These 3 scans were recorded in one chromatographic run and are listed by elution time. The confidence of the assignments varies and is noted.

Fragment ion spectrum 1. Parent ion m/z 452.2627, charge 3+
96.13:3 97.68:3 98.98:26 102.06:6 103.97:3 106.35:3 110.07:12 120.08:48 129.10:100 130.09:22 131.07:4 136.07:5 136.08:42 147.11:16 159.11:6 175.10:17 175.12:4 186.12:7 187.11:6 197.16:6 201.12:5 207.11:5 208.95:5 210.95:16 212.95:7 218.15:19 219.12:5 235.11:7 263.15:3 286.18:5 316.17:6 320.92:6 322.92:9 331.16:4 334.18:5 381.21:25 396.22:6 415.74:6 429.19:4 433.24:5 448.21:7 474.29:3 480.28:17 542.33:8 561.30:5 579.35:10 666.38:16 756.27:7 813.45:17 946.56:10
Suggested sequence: KLDGKFSVVYAK (almost certain)
Mods: none; Monoisotopic mass: 1353.7656 Da; Bonds covered: 7 of 11; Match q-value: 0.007
Peak annotations: {"y1-H2O": 129.10, "immonium F": 120.08, "immonium Y": 136.08, "y3": 381.21, "y1-NH3": 130.09, "y2": 218.15, "y4": 480.28, "y7": 813.45, "y1": 147.11, "y6": 666.38, "y5": 579.35, "b5": 542.33, "internal-FS": 235.11, "internal-GK": 186.12, "b4-H2O": 396.22, "internal-FSV-H2O": 316.17, "internal-SV-CO": 159.11, "internal-SV": 187.11, "internal-SVV": 286.18, "internal-FSV": 334.18, "y2-NH3": 201.12, "internal-FS-CO": 207.11}

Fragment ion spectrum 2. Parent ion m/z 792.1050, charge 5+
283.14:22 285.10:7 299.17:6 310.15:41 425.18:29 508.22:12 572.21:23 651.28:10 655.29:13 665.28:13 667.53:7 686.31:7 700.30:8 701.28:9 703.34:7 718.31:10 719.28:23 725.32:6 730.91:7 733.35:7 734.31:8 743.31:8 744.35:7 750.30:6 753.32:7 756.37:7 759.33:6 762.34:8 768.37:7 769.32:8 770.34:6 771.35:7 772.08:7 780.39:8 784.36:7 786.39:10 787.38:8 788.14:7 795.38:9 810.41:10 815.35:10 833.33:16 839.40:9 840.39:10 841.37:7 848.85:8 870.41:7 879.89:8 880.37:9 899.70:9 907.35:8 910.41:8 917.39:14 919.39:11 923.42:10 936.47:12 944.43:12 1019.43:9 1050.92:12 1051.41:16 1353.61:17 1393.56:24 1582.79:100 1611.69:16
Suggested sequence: unassigned

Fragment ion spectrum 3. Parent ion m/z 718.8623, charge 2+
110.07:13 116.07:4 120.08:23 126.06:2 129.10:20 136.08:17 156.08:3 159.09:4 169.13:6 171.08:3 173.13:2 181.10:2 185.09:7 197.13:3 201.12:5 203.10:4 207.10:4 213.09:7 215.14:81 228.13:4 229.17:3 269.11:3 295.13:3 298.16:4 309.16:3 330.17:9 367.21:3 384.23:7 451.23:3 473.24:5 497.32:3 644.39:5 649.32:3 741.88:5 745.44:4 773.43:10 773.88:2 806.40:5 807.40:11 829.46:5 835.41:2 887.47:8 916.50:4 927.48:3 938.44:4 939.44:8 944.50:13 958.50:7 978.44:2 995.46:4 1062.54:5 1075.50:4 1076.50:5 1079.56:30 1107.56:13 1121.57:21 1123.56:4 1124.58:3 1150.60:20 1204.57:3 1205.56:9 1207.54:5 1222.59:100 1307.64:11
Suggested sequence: VQRIFENGYDPV (almost certain)
Mods: none; Monoisotopic mass: 1435.7096 Da; Bonds covered: 9 of 11; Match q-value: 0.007
Peak annotations: {"b10": 1222.59, "y2": 215.14, "a9": 1079.56, "immonium F": 120.08, "immonium Y": 136.08, "b8": 944.50, "b9": 1107.56, "b6": 773.43, "y3": 330.17, "b10-NH3": 1205.56, "b7": 887.47, "internal-DP-CO": 185.09, "b3": 384.23, "internal-DP": 213.09, "b5": 644.39, "a8": 916.50, "b2": 228.13, "a6": 745.44, "y2-H2O": 197.13, "b4": 497.32, "b10-H2O": 1204.57, "b3-NH3": 367.21}

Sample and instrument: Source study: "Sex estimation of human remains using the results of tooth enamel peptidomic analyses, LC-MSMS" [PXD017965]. The biological source of the sample is Homo sapiens. The study tests whether LC-MS/MS peptidomics of tooth enamel can estimate the sex of human remains by detecting X- and Y-chromosome amelogenin peptides. Teeth from 23 individuals of different archaeological age, preservation state and tooth generation (deciduous and permanent) were acid-etched and analysed. Two teeth were etched three times in succession; the others were etched once. Conditions of this sample: material: tooth enamel (archaeological remains). Enzyme: none (no digestion step). Spectra were acquired on Q Exactive.